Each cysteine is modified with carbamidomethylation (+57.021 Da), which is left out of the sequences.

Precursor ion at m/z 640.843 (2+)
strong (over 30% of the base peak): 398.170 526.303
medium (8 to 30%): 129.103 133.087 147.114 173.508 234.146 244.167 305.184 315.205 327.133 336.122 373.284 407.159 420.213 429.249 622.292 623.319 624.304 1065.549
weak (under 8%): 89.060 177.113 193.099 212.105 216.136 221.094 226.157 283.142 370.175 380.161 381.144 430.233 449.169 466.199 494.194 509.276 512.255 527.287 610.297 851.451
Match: SKDVTDSATTKK
Confidence in the match: fairly confident, 90%
Mods: none | Matched intensity: 10% | Bonds covered: 3 of 11 | Protein: Suppressor protein STM1 (STM1, P39015) | Species: Saccharomyces cerevisiae | Measured neutral mass: 1279.671 Da | Order taken from the database: S1-K2, D3-V4, T5-K11
Peak labels: 147.114 [y1] | 851.451 [y8] | 1065.549 [y10] | 216.136 [b2] | 430.233 [b4] | 129.103 [y1-18]

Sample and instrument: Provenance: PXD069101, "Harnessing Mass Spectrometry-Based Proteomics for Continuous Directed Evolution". The analysed material came from Saccharomyces cerevisiae. The sample: method: nano C18 LC, Orbitrap Fusion DDA, label-free. Protein digestion was performed with trypsin. Precursor fragmentation: HCD.